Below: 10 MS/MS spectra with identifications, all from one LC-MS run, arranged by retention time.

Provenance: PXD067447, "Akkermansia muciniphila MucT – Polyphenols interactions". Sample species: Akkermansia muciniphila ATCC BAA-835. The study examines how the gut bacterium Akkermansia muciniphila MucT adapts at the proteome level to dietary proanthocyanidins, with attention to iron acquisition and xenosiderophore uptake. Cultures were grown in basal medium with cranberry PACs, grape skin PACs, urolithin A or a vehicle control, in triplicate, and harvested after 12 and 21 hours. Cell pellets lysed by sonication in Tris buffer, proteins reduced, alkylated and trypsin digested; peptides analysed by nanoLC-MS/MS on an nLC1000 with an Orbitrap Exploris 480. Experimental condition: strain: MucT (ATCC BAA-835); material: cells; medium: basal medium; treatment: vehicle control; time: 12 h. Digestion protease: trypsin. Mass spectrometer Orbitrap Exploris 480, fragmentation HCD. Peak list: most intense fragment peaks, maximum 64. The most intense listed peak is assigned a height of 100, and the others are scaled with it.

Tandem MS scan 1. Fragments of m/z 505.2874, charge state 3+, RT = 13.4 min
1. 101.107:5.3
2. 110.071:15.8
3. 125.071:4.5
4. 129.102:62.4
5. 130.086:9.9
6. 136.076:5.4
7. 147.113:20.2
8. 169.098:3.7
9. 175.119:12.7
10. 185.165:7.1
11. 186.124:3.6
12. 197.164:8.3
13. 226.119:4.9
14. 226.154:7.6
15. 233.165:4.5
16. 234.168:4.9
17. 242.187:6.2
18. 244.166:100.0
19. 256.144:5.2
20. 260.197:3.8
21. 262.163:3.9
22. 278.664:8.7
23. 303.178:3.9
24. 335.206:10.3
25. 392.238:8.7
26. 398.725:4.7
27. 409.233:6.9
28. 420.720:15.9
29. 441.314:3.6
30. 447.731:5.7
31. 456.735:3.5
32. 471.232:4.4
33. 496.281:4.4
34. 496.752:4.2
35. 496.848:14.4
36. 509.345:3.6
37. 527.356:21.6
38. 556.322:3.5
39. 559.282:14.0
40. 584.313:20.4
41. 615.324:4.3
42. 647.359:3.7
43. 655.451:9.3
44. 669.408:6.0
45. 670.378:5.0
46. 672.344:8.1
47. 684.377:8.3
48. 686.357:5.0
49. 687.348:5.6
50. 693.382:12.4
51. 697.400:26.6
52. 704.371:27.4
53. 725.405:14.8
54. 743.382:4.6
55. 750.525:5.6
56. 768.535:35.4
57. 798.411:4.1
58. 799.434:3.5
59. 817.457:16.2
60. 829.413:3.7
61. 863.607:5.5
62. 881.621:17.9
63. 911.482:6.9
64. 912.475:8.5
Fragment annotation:
- y1 +K, 147.113
- y6, 647.359
- y7 +G, 704.371
- y8 +I, 817.457
- y8++, 409.233
- b4, 471.232
- b5 +L, 584.313
- b6 +I, 697.400
- b13++, 684.377
- y1-H2O, 129.102
- y1-NH3, 130.086
- y2-H2O, 186.124
- y7-H2O, 686.357
- y7-NH3, 687.348
- y8-H2O, 799.434
- a5, 556.322
- a6, 669.408
- imm(K), 101.107
Shortlist:
* GQRELIIGDRATGK (highly likely, 90%)
PTMs: none; Formula: C63H112N22O21; Mass error: +2.1 ppm; Share of listed intensity explained: 34%; Bonds covered: 6 of 13; From protein: ATP synthase subunit alpha (atpA, B2UNX6)
Probably mixed in: KILKPGILK (2+, m/z 505.36): b2 242.187, y2 260.197, y5 527.356, y6 655.451, b7 750.525, y7 768.535, b8 863.607, y8 881.621

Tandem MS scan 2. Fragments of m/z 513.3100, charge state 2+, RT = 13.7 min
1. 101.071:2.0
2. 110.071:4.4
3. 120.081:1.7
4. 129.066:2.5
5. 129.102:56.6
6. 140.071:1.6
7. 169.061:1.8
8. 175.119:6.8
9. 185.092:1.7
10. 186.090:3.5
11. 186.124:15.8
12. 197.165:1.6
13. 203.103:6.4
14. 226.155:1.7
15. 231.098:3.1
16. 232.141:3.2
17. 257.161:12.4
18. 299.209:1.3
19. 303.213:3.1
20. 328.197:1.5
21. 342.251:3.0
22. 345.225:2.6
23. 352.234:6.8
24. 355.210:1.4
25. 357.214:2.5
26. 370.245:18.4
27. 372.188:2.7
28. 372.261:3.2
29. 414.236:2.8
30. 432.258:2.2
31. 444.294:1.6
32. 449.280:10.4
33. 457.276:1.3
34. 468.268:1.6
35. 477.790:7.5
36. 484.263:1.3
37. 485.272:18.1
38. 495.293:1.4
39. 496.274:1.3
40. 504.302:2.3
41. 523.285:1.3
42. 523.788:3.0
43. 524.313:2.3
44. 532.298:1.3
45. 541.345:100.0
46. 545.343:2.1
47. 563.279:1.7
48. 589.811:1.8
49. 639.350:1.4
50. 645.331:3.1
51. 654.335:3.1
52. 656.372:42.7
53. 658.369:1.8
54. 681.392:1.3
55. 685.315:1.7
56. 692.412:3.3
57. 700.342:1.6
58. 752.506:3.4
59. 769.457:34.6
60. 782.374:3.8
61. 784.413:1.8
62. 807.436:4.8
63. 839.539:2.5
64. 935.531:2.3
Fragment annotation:
- y1 +R, 175.119
- y2 +G, 232.141
- y3 +I, 345.225
- y4 +V, 444.294
- y5 +P, 541.345
- y6 +D, 656.372
- y7 +I, 769.457
- y8++ +K, 449.280
- y9++ +G, 477.790
- b2 +AG, 129.066
- b3 +K, 257.161
- b4 +I, 370.245
- b5 +D, 485.272
- b7 +PV, 681.392
- y3-NH3, 328.197
- y6-NH3, 639.350
- b4-H2O, 352.234
- a2, 101.071
- a4, 342.251
- a5, 457.276
- p-H2O++, 504.302
- int GK, 186.124
- int GKI, 299.209
- int KID, 357.214
- int GKID, 414.236
Shortlist:
* AGKIDPVIGR (almost certain, 99%)
PTMs: none; Formula: C45H80N14O13; Mass error: +2.5 ppm; Share of listed intensity explained: 67%; Bonds covered: 9 of 9; From protein: Chaperone protein ClpB (clpB, B2UQD4)
Probably mixed in: TEEDQKDFLEKR (3+, m/z 513.25): b2 231.098, y2 303.213, y3 432.258, y4 545.343, y5 692.412, y6 807.436, y7 935.531

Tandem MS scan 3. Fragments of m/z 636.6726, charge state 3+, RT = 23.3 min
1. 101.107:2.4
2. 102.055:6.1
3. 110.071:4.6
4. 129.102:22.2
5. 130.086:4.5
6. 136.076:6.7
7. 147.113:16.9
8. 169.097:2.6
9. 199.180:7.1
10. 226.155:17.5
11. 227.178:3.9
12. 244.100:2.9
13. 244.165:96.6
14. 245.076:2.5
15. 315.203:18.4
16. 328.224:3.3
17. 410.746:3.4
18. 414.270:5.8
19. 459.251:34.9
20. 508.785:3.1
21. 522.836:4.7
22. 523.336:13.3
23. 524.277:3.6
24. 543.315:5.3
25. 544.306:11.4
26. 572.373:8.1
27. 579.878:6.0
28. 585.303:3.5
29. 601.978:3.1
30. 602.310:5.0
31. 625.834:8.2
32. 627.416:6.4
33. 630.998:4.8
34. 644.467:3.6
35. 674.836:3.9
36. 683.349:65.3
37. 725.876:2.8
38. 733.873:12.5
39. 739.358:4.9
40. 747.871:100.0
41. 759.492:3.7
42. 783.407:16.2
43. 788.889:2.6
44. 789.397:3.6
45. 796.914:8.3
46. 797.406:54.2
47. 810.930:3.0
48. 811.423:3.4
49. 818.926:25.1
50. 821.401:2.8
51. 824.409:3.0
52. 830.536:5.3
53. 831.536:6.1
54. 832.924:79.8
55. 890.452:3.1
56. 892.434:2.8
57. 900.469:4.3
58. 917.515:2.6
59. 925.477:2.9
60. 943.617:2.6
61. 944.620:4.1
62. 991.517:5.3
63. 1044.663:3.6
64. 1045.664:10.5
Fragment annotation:
- y1 +K, 147.113
- y2 +P, 244.165
- y3 +A, 315.203
- y4 +V, 414.270
- y5 +E, 543.315
- y7 +YD, 821.401
- y8 +A, 892.434
- y9 +V, 991.517
- b8++, 459.251
- b9++ +V, 508.785
- b10++ +A, 544.306
- b11++ +Y, 625.834
- b12++ +D, 683.349
- b13++ +E, 747.871
- b14++ +V, 797.406
- b15++ +A, 832.924
- y1-H2O, 129.102
- y1-NH3, 130.086
- y2-H2O, 226.155
- b8-NH3, 900.469
- b12-NH3++, 674.836
- b13-NH3++, 739.358
- b14-NH3++, 788.889
- b15-NH3++, 824.409
- p-NH3+++, 630.998
- int AP, 169.097
- int DE, 245.076
- imm(K), 101.107
- imm(E), 102.055
- imm(Y), 136.076
- b14-NH3++ isotope, 789.397
Shortlist:
* RGYRIVGDVAYDEVAPK (almost certain, 99%)
PTMs: none; Formula: C85H134N24O26; Mass error: +3.1 ppm; Share of listed intensity explained: 75%; Bonds covered: 9 of 16; From protein: Bifunctional protein FolD (folD, B2UM17)

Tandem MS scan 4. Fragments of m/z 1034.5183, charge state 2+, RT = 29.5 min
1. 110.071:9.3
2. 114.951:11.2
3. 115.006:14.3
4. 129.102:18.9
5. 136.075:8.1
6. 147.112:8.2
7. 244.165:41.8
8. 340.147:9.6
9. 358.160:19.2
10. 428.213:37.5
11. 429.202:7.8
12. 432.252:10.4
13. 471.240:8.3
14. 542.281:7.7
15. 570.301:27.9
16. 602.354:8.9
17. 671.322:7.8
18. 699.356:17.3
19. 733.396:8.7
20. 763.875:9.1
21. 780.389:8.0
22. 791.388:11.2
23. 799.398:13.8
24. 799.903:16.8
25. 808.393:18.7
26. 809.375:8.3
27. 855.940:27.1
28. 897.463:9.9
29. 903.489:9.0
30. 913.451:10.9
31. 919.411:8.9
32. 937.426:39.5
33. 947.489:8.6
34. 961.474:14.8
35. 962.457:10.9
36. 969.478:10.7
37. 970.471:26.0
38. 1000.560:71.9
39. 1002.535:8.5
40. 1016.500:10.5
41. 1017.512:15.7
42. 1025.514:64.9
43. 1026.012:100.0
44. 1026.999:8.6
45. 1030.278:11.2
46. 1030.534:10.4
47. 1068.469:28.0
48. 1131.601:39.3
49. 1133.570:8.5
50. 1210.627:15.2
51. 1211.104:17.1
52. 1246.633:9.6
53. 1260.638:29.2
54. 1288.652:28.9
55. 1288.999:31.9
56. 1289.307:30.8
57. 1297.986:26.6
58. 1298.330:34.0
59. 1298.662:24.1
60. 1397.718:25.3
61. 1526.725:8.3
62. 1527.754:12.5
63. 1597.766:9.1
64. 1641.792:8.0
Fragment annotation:
- y1 +K, 147.112
- y3 +RE, 432.252
- y5 +AV, 602.354
- y6 +M, 733.396
- y9 +PGL, 1000.560
- y10 +M, 1131.601
- y11 +E, 1260.638
- y12 +H, 1397.718
- y12++, 699.356
- y13 +E, 1526.725
- y13++, 763.875
- y14 +A, 1597.766
- y14++, 799.398
- y15++ +I, 855.940
- y16++ +D, 913.451
- b3 +ELD, 358.160
- b4 +I, 471.240
- b5 +A, 542.281
- b6 +E, 671.322
- b7 +H, 808.393
- b8 +E, 937.426
- b9 +M, 1068.469
- b17++, 961.474
- y1-H2O, 129.102
- b3-H2O, 340.147
- b8-H2O, 919.411
- a7, 780.389
- p-H2O++, 1025.514
- p-NH3++, 1026.012
- imm(H), 110.071
- y14++ isotope, 799.903
Shortlist:
* ELDIAEHEMPGLMAVREK (almost certain, 99%)
PTMs: none; Formula: C88H146N24O29S2; Mass error: +4.4 ppm; Share of listed intensity explained: 55%; Bonds covered: 12 of 17; From protein: Adenosylhomocysteinase (ahcY, B2UR10)

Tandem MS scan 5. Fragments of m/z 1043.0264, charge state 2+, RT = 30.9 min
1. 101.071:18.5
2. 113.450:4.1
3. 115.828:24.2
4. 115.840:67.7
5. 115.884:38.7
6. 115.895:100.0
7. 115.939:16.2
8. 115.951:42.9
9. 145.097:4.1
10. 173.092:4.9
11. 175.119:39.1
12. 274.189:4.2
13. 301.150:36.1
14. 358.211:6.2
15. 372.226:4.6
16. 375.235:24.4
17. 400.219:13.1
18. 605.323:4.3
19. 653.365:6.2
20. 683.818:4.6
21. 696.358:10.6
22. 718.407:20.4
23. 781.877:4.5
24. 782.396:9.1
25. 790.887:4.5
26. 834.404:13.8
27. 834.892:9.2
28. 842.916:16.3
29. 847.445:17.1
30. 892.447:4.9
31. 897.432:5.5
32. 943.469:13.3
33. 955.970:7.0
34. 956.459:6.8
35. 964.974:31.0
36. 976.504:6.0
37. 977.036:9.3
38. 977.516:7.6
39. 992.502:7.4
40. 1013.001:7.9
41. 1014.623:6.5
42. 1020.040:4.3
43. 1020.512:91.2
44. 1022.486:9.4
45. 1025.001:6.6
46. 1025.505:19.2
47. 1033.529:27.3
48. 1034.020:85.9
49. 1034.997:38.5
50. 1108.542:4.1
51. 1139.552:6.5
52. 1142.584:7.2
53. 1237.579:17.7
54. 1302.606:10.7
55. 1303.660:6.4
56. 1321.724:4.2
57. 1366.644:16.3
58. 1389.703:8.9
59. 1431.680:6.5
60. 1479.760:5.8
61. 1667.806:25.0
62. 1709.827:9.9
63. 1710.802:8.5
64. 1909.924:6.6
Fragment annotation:
- y1 +R, 175.119
- y2 +V, 274.189
- y3 +T, 375.235
- y5 +TE, 605.323
- y6 +L, 718.407
- y7 +E, 847.445
- y8 +E, 976.504
- y9 +Y, 1139.552
- y10 +Y, 1302.606
- y11 +E, 1431.680
- y13++ +PR, 842.916
- y14++ +V, 892.447
- y15++ +Q, 956.459
- b2 +TA, 173.092
- b3 +Q, 301.150
- b4 +V, 400.219
- b6 +PR, 653.365
- b9 +EYY, 1108.542
- b10 +E, 1237.579
- b11 +E, 1366.644
- b11++, 683.818
- b13++ +LT, 790.887
- b14 +E, 1709.827
- b16 +TV, 1909.924
- y3-NH3, 358.211
- y13-NH3, 1667.806
- y13-NH3++, 834.404
- b13-H2O++, 781.877
- b15-NH3++, 897.432
- a2, 145.097
- a4, 372.226
- p-H2O++, 1033.529
- p-NH3++, 1034.020
- imm(Q), 101.071
- y8 isotope, 977.516
Shortlist:
* TAQVPREYYEELTETVR via the M+1 peak (highly likely, 90%)
PTMs: none; Formula: C91H142N24O32; Share of listed intensity explained: 45%; Bonds covered: 14 of 16

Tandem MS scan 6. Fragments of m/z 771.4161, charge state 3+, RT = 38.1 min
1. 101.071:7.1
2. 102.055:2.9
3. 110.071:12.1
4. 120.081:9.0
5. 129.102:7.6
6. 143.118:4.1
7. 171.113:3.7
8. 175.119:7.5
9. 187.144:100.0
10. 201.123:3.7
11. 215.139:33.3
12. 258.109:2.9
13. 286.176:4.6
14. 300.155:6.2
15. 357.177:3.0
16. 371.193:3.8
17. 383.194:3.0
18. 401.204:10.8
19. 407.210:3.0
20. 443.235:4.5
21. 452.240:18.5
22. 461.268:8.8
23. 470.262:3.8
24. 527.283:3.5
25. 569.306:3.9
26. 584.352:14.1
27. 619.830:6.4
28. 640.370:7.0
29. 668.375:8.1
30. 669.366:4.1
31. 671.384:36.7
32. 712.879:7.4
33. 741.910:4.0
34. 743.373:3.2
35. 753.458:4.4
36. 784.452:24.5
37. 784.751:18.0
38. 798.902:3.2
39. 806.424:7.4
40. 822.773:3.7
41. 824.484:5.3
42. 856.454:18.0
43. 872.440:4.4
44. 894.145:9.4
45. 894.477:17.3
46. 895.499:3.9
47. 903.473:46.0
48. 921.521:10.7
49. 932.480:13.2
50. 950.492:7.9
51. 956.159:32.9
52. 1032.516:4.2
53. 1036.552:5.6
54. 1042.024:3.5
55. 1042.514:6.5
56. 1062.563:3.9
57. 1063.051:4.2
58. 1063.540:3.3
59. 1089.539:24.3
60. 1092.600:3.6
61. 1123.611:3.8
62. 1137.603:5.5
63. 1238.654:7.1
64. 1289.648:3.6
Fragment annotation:
- y1 +R, 175.119
- y3 +TM, 407.210
- y7, 806.424
- y8 +P, 903.473
- y8++, 452.240
- y9 +E, 1032.516
- y10 +G, 1089.539
- y12 +SI, 1289.648
- b2 +IG, 171.113
- b3 +E, 300.155
- b4 +A, 371.193
- b5 +V, 470.262
- b6 +G, 527.283
- b7 +I, 640.370
- b8 +I, 753.458
- b9 +A, 824.484
- y8-H2O++, 443.235
- y21-H2O++, 1062.563
- y21-NH3++, 1063.051
- b12-H2O, 1092.600
- a2, 143.118
- int GEA, 258.109
- int GEAV, 357.177
- imm(Q), 101.071
- imm(E), 102.055
Shortlist:
* IGEAVGIIAAQSIGEPGTQLTMR (almost certain, 99%)
PTMs: none; Formula: C99H170N28O33S; Mass error: +2.5 ppm; Share of listed intensity explained: 28%; Bonds covered: 15 of 22; From protein: DNA-directed RNA polymerase subunit beta' (rpoC, B2UQY1)
Probably mixed in: TLADITDARPLGIFGDSVTTDHISPAGAIR (4+, m/z 770.91): b2 215.139, b3 286.176, b4 401.204, y6 584.352, y7 671.384, y10 1036.552, y11 1137.603, y12 1238.654

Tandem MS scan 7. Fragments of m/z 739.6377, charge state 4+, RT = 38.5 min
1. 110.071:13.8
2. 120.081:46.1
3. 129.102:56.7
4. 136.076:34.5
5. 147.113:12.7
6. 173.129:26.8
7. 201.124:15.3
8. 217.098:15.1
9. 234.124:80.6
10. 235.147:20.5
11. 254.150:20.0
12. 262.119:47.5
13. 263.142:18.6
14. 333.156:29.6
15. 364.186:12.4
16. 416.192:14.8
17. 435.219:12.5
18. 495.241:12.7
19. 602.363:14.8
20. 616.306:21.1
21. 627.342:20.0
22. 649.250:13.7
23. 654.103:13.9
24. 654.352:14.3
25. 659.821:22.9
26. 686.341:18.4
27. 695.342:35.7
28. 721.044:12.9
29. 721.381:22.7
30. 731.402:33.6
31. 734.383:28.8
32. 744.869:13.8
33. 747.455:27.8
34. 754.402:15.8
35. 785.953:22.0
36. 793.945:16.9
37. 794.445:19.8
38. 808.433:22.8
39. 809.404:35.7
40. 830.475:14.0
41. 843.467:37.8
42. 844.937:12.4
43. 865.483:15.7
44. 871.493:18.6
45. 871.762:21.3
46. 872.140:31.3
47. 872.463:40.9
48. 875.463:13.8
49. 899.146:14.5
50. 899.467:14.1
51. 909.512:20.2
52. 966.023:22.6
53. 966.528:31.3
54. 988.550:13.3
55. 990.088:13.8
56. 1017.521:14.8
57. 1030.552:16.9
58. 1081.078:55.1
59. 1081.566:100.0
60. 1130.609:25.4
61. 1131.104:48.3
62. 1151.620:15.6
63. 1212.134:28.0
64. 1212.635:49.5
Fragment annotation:
- y1 +K, 147.113
- y6, 747.455
- y10, 1151.620
- y14++, 793.945
- y15++ +V, 843.467
- y17++ +NM, 966.023
- y18++ +E, 1030.552
- y19++ +T, 1081.078
- y19+++, 721.044
- y20++ +V, 1130.609
- y21++ +Y, 1212.134
- y21+++, 808.433
- b2 +NF, 262.119
- b3 +A, 333.156
- y1-H2O, 129.102
- b4-H2O, 416.192
- a2, 234.124
- int TVY, 364.186
- imm(H), 110.071
- imm(F), 120.081
- imm(Y), 136.076
- y19+++ isotope, 721.381
- y14++ isotope, 794.445
- y17++ isotope, 966.528
- y20++ isotope, 1131.104
- y21++ isotope, 1212.635
Shortlist:
* NFATVYVTENMVGHKLGEFAPTRVFK (highly likely, 90%)
PTMs: none; Formula: C136H207N35O37S; Mass error: +3.5 ppm; Share of listed intensity explained: 49%; Bonds covered: 12 of 25; From protein: Small ribosomal subunit protein uS19 (rpsS, B2UMT6)

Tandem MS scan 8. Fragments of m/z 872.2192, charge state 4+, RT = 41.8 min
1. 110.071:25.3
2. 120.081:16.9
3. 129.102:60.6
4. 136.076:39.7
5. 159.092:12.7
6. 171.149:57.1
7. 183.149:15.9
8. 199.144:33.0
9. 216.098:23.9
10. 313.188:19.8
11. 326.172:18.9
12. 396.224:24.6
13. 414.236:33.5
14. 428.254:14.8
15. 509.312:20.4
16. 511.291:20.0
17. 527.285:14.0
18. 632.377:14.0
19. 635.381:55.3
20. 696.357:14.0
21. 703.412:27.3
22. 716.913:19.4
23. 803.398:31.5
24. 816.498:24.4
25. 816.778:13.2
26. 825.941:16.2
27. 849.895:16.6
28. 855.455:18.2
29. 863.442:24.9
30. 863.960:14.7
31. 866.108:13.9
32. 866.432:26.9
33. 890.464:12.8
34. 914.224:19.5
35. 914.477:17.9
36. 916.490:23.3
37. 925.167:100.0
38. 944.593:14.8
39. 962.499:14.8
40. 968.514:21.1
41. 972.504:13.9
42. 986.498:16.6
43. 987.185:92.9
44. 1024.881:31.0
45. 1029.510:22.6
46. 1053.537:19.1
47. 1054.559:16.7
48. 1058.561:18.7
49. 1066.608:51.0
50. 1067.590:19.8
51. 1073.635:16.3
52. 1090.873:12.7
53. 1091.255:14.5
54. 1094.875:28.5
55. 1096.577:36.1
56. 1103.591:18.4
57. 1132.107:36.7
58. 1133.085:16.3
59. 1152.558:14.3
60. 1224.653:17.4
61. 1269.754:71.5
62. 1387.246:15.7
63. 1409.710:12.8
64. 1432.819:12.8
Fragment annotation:
- y6, 632.377
- y7 +A, 703.412
- y8 +I, 816.498
- y9 +K, 944.593
- y10 +E, 1073.635
- y12 +PV, 1269.754
- y12++, 635.381
- y13 +Y, 1432.819
- y13++, 716.913
- y20++, 1103.591
- y21++ +G, 1132.107
- y23++ +GK, 1224.653
- y23+++, 816.778
- y26++ +PID, 1387.246
- y26+++, 925.167
- y28+++ +GE, 987.185
- y29+++ +L, 1024.881
- y30+++ +T, 1058.561
- y31+++ +N, 1096.577
- b2 +VV, 199.144
- b3 +N, 313.188
- b4 +T, 414.236
- b4-H2O, 396.224
- b5-H2O, 509.312
- b7-NH3, 696.357
- a2, 171.149
- int NT, 216.098
- int PID, 326.172
- int VNTL, 428.254
- int PIDGK, 511.291
- imm(Y), 136.076
Shortlist:
* VVNTLGEPIDGKGPIEAEAYYPVEKIASGIISR (highly likely, 90%)
PTMs: none; Formula: C157H253N39O50; Mass error: +0.7 ppm; Share of listed intensity explained: 59%; Bonds covered: 15 of 32; From protein: ATP synthase subunit alpha (atpA, B2UNX6)

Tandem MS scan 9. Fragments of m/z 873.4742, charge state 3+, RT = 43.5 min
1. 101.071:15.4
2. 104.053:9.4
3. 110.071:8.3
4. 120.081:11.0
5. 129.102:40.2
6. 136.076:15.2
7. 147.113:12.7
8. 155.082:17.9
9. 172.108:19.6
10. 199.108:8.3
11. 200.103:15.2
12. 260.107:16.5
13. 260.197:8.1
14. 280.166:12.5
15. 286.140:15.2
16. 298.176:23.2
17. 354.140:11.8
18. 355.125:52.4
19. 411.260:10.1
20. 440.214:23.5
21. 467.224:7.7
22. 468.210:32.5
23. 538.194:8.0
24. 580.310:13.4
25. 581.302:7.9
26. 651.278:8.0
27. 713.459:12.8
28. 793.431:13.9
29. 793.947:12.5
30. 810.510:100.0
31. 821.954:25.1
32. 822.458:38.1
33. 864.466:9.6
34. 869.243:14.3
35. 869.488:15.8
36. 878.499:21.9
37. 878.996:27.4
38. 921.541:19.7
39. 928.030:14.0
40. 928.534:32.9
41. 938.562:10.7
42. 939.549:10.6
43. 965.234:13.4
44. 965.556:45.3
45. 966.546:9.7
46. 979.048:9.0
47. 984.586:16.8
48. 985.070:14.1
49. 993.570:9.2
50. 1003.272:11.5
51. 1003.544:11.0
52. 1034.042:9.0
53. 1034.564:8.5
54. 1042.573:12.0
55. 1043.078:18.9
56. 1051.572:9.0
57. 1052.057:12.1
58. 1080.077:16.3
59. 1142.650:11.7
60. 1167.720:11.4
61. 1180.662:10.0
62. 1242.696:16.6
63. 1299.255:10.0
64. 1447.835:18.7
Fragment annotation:
- y1 +K, 147.113
- y10, 984.586
- y17++, 793.431
- y18++ +G, 821.954
- y19++ +I, 878.499
- y20++ +V, 928.030
- b2 +MQ, 260.107
- b4 +YD, 538.194
- b5 +L, 651.278
- b21++, 1052.057
- y1-H2O, 129.102
- imm(Q), 101.071
- imm(M), 104.053
- imm(Y), 136.076
- y18++ isotope, 822.458
- y19++ isotope, 878.996
Shortlist:
* MQYDLIVIGGGPAGYVGAIRAAQLGK (highly likely, 90%)
PTMs: none; Formula: C118H192N32O33S; Mass error: -1.6 ppm; Share of listed intensity explained: 27%; Bonds covered: 10 of 25; From protein: Dihydrolipoyl dehydrogenase (Amuc_1689, B2UM63)

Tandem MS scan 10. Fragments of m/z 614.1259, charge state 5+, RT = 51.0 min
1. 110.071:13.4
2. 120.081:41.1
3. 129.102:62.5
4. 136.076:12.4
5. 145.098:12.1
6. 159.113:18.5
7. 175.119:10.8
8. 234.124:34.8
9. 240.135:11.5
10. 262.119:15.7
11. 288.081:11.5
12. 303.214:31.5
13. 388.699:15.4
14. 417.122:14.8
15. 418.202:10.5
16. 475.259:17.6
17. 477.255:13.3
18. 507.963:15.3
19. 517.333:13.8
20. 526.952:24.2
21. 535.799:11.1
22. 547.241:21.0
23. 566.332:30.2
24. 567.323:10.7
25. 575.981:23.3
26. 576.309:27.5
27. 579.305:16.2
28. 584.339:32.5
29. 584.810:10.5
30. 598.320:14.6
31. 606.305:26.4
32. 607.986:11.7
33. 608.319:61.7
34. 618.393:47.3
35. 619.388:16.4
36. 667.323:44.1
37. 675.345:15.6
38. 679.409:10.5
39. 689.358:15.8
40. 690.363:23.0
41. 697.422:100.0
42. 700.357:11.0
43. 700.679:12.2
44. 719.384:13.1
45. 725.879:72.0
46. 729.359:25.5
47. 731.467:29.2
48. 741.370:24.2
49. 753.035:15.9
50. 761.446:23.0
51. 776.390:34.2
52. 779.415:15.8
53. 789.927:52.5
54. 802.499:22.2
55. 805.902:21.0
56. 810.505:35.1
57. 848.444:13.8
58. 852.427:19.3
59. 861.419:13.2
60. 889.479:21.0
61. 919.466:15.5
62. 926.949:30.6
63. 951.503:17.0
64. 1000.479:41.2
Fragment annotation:
- y1 +R, 175.119
- y2 +K, 303.214
- y4 +GD, 475.259
- y5 +M, 606.305
- y6 +L, 719.384
- y7 +E, 848.444
- y8 +A, 919.466
- y13++, 741.370
- y14++ +E, 805.902
- y16++ +NQ, 926.949
- y17++ +F, 1000.479
- y17+++, 667.323
- y18+++ +V, 700.357
- y19+++ +S, 729.359
- y20+++ +A, 753.035
- b6, 584.339
- b7 +L, 697.422
- b8 +I, 810.505
- y15-NH3++, 861.419
- b6-H2O, 566.332
- b6-NH3, 567.323
- b7-H2O, 679.409
- imm(F), 120.081
Shortlist:
* KGTPLSLIASVFNQEGTKEFAELMGDKR (almost certain, 99%)
PTMs: none; Formula: C135H220N36O43S; Mass error: +2.5 ppm; Share of listed intensity explained: 40%; Bonds covered: 16 of 27; From protein: site-specific DNA-methyltransferase (adenine-specific) (Amuc_1521, B2ULF5)
Probably mixed in: NFKAEVYVLTKEEGGR (3+, m/z 613.99): b2 262.119, y4 418.202, y6 675.345, b6 689.358, y7 776.390, b7 852.427, y8 889.479